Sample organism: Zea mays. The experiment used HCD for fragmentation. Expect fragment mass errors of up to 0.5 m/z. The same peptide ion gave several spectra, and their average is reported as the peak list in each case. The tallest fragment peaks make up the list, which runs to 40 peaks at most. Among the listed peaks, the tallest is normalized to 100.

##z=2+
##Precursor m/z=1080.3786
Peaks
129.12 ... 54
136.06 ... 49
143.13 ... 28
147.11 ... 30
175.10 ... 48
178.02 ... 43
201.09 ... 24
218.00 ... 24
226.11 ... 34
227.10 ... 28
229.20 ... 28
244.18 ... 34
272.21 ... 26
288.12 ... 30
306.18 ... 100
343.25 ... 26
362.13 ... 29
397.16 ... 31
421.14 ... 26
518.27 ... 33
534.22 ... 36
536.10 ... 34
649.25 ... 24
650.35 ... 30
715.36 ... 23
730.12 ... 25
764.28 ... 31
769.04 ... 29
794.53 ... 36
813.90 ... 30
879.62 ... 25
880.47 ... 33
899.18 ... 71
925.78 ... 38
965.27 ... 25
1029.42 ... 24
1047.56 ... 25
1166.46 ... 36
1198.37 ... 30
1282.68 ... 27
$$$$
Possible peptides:
#1 SSMDDIDDDGDDDDDLDMR (confidence 99%)
Modified residues: none; Elemental formula: C80H122N22O44S2; Monoisotopic mass: 2158.7427 Da; Explained intensity: 29%; Cleavages seen: 4 of 18; Order not fixed by the main ion series: S1-D5, I6-D9, G10-D15, L16-D17, M18-R19
Fragment annotation:
- 147.11: a2
- 175.10: y1 or b2
- 288.12: b3-H2O or y2-H2O
- 306.18: y2
- 421.14: b4 or y3
- 534.22: y4
- 536.10: b5
- 649.25: b6 or y5
- 764.28: b7 or y6
- 1166.46: y10